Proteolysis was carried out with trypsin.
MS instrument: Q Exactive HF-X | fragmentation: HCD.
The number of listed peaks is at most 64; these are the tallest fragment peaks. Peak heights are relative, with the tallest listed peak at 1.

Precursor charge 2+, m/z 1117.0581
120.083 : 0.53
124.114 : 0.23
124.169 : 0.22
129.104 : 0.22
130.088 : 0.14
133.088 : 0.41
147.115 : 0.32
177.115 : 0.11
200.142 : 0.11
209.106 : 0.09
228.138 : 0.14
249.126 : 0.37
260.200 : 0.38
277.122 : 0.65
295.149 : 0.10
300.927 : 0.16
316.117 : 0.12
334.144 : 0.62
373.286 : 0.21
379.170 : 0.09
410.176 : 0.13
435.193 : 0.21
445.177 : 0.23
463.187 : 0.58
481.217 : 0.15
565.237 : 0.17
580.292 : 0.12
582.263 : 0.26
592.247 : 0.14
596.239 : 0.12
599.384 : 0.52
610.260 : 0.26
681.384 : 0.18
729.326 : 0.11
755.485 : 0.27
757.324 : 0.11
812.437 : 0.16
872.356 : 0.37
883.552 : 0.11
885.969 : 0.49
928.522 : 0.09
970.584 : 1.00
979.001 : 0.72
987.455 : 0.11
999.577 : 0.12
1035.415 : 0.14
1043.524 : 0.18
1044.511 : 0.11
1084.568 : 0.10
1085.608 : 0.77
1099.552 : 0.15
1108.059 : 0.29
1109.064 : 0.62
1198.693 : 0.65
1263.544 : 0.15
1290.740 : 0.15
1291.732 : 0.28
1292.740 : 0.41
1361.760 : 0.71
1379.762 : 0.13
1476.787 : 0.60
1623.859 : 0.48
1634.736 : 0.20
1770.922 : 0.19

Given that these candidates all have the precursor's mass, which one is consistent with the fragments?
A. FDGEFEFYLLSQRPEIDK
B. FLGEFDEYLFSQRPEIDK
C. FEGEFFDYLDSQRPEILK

Pick C, FEGEFFDYLDSQRPEILK.

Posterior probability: 0.99
Peak labels: y(1) (147.12); y(2) (260.20); y(3) (373.29); y(5) (599.38); y(6) (755.49); y(7) (883.55); y(8) (970.58); y(9) (1085.61); y(10) (1198.69); y(11) (1361.76); y(11)++ (681.38); y(12) (1476.79); y(13) (1623.86); y(13)++ (812.44); y(14) (1770.92); y(14)++ (885.97); y(16)++ (979.00); y(17)++ (1043.52); b(2) (277.12); b(3) (334.14); b(4) (463.19); b(5) (610.26); b(6) (757.32); b(7) (872.36); b(8) (1035.42); b(10) (1263.54); b(13) (1634.74); b(16)++ (987.46); y(1)-H2O (129.10); y(1)-NH3 (130.09); b(4)-H2O (445.18); b(5)-H2O (592.25); a(2) (249.13); a(4) (435.19); a(5) (582.26); precursor-H2O++ (1108.06); int. FF (295.15); int. EGE (316.12); int. FFD (410.18); int. GEFF (481.22); immonium F (120.08)